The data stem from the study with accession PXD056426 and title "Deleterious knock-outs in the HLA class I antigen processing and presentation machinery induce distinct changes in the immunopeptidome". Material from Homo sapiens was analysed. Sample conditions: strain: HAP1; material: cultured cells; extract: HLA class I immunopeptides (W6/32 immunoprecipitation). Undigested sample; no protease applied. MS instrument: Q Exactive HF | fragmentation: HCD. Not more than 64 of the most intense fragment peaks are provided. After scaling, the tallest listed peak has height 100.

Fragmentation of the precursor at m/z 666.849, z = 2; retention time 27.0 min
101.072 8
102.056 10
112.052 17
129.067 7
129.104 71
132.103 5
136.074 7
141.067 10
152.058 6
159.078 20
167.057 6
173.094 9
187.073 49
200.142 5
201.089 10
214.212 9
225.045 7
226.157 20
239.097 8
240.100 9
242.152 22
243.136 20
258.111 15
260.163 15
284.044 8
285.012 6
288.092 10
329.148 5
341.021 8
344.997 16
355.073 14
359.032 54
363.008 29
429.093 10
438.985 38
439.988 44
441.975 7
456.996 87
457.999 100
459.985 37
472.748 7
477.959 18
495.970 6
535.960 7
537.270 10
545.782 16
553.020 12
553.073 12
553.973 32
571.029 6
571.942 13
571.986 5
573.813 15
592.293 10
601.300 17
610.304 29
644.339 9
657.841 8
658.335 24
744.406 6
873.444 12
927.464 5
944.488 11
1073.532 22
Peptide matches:
- GEATTRKEAEQL	confident, 99%
Molecular formula: C54H93N17O22; Theoretical neutral mass: 1331.6681 Da; Matched intensity: 28%; From protein: DEP domain-containing mTOR-interacting protein (DEPTOR, Q8TB45); Observed mass: 1331.683 Da; Order not fixed by the main ion series: G1-E2, T4-K7
Annotation:
101.072 8 Q immonium
102.056 10 E immonium
112.052 17 ?
129.067 7 ?
129.104 71 ?
132.103 5 y1
136.074 7 ?
141.067 10 ?
152.058 6 ?
159.078 20 a2
167.057 6 ?
173.094 9 ?
187.073 49 b2
200.142 5 ?
201.089 10 ?
214.212 9 ?
225.045 7 ?
226.157 20 ?
239.097 8 ?
240.100 9 b3-H2O
242.152 22 y2-H2O
243.136 20 y2-NH3
258.111 15 b3
260.163 15 y2
284.044 8 ?
285.012 6 ?
288.092 10 ?
329.148 5 internal-AEQ
341.021 8 ?
344.997 16 ?
355.073 14 ?
359.032 54 ?
363.008 29 ?
429.093 10 ?
438.985 38 ?
439.988 44 ?
441.975 7 ?
456.996 87 ?
457.999 100 ?
459.985 37 ?
472.748 7 b9(2+)
477.959 18 ?
495.970 6 ?
535.960 7 ?
537.270 10 b10(2+)
545.782 16 ?
553.020 12 ?
553.073 12 ?
553.973 32 ?
571.029 6 ?
571.942 13 ?
571.986 5 ?
573.813 15 y10(2+)
592.293 10 b11-H2O(2+)
601.300 17 b11(2+)
610.304 29 ?
644.339 9 ?
657.841 8 prec-H2O(2+)
658.335 24 prec-NH3(2+)
744.406 6 b7
873.444 12 b8
927.464 5 b9-NH3
944.488 11 b9
1073.532 22 b10